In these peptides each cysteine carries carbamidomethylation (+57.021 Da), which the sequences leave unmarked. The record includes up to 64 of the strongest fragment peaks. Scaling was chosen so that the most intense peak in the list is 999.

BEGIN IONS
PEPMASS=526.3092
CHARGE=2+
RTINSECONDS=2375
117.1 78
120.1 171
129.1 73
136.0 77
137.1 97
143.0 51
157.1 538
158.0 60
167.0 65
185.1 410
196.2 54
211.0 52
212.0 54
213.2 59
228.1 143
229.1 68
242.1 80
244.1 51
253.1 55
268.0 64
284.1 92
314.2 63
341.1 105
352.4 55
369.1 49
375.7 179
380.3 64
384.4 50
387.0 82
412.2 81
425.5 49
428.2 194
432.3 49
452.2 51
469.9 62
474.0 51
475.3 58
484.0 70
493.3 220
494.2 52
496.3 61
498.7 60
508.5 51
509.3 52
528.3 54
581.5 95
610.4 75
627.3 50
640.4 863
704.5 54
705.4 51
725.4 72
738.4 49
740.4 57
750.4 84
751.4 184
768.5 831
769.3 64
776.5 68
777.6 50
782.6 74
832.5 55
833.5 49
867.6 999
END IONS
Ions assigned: 314.2 -> y2; 428.2 -> y3; 640.4 -> y5; 768.5 -> y6; 867.6 -> y7; 284.1 -> b3; 412.2 -> b4; 738.4 -> b7; 509.3 -> y4-H2O; 750.4 -> y6-H2O; 751.4 -> y6-NH3; 375.7 -> y6-H2O^2; 157.1 -> a2; 185.1 -> y1 or b2
Best match: AIVQLVNER[+10.0083] (99%)
Modifications: a heavy SILAC label on R9 | Elemental formula: C39[13C]6H80N10[15N]4O14 | Monoisotopic mass: 1050.6061 Da | Precursor mass error: -2.2 ppm | Explained intensity: 57% | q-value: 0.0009 | Protein match: Platelet-activating factor acetylhydrolase IB subunit alpha1 (PAFAH1B3, Q15102) | Organism: Homo sapiens | Measured neutral mass: 1050.604 Da

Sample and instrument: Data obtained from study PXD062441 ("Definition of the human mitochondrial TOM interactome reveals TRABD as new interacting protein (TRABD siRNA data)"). Sample origin: Homo sapiens. Recorded for this sample: strain: HEK293 Flp-In T-REx; material: whole cell lysate; medium: SILAC DMEM high glucose with 10% dialyzed FBS; time: 72 h after siRNA transfection; silac mix: TRABD siRNA versus non-targeting siRNA. The proteins underwent trypsin digestion. Acquisition details: instrument Orbitrap Ascend, fragmentation HCD. Fragments were measured at unit resolution, so match them within 0.5 m/z.